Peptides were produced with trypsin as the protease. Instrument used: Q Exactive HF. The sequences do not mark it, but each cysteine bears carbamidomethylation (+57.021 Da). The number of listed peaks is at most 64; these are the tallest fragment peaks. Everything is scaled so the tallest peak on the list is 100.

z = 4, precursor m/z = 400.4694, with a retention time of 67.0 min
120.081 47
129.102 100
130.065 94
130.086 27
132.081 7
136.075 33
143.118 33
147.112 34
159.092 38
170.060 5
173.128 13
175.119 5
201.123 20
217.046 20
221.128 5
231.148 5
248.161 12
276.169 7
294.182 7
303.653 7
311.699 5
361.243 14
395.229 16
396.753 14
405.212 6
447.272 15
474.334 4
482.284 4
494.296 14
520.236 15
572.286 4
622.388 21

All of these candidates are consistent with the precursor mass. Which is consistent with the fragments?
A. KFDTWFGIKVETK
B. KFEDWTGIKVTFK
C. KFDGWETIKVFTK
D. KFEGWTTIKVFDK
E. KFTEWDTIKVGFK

Answer: B

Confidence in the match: 99%
Ions assigned:
y1 147.11
y2 294.18
y3 395.23
y4 494.30
y5 622.39
y5 2+ 311.70
y7 2+ 396.75
y8 2+ 447.27
b2 276.17
b3 405.21
b4 520.24
y1-H2O 129.10
y1-NH3 130.09
internal-VT-CO 173.13
internal-VT 201.12
imm F 120.08
imm W 159.09